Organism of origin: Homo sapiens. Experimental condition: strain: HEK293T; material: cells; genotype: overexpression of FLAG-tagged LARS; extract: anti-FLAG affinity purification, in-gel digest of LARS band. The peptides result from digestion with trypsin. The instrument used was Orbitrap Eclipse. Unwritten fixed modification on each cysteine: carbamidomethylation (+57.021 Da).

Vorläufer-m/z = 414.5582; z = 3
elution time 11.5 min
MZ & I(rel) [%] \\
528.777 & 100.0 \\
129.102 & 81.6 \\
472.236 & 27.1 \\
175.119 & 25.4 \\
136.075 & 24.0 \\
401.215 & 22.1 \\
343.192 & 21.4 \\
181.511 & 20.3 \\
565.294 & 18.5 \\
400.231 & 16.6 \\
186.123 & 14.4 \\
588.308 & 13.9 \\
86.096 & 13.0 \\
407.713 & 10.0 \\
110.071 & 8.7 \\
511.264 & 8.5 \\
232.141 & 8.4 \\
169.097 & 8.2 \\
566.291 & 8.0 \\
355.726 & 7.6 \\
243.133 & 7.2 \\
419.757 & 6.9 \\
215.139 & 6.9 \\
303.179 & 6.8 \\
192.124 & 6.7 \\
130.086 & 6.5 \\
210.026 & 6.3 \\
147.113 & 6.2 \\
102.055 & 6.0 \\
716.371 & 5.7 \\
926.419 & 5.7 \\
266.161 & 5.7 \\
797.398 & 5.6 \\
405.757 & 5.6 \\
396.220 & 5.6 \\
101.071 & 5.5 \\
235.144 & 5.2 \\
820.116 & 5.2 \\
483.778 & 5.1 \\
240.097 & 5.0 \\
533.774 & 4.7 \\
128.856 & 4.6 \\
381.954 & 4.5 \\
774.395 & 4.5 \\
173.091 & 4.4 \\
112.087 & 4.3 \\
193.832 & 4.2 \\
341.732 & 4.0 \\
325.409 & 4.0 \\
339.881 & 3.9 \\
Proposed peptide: GKLEEQRPER (prob. 99%)
Chemical formula: C51H88N18O18
Calculated mass: 1240.6524 Da
Share of listed intensity explained: 46%
Bonds covered: 6 of 9
From protein: Translationally-controlled tumor protein (TPT1, P13693)
Species: Homo sapiens
Precursor neutral mass: 1240.653 Da
Residues the ladder does not order: G1-K2, Q6-R7, P8-E9
Explained peaks: 175.119 y1; 401.215 y3; 343.192 y5(2+); 407.713 y6(2+); 472.236 y7(2+); 528.777 y8(2+); 186.123 b2; 797.398 y6-NH3; 169.097 b2-NH3; 215.139 internal LE-CO; 243.133 internal LE; 511.264 internal EQRP; 86.096 imm. L/I; 101.071 imm. Q; 102.055 imm. E; 112.087 imm. R-NH3